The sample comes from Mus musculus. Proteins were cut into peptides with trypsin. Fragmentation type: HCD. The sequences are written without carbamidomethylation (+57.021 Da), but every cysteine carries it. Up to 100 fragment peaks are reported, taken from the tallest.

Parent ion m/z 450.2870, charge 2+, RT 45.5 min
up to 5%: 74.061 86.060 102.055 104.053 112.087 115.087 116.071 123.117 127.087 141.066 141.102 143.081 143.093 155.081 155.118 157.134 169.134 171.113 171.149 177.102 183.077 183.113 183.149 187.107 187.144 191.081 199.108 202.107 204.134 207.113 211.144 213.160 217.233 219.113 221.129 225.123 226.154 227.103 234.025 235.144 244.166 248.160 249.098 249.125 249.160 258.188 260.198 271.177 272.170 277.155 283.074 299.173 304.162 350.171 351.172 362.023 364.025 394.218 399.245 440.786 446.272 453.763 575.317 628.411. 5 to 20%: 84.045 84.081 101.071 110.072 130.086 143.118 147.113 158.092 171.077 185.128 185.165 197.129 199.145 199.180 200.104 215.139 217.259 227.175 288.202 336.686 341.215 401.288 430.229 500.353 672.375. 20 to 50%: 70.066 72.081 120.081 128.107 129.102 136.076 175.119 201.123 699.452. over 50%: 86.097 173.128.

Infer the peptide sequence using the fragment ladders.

Neutral mass 898.559 Da (precursor m/z 450.2870, 2+).

y-ion series, C-terminus onward, starting at 19.018 (water plus a proton):
y1 175.119: +156.101 = R
y2 288.202: +113.083 = L/I
y3 401.288: +113.086 = L/I
y4 500.353: +99.065 = V
y5 628.411: +128.058 = Q
y6 699.452: +71.041 = A
Final y -> MH+: 200.11 = a mass that would fit L/I + S, or T + V

Partial sequence: [gap 200.11]AQVLLR. L is written for L/I.

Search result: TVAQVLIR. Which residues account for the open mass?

The gap of 200.11 is TV, calculated 200.116.
The peptide's calculated mass is 898.560 Da.

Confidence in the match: 0.99
Matched peaks:
72.081  imm(V)
74.061  a1
84.045  imm(Q-17)
86.097  imm(L/I)
101.071  imm(Q)
112.087  imm(R-17)
143.118  VA-28 internal
158.092  y1-17
171.113  VA internal
173.128  a2
175.119  y1
183.113  b2-18
185.165  VL-28 internal
199.180  LI-28 internal
200.104  AQ internal
201.123  b2
213.160  VL internal
227.175  LI internal
244.166  a3
271.177  y2-17
288.202  y2
299.173  VAQ internal
401.288  y3
500.353  y4
628.411  y5
699.452  y6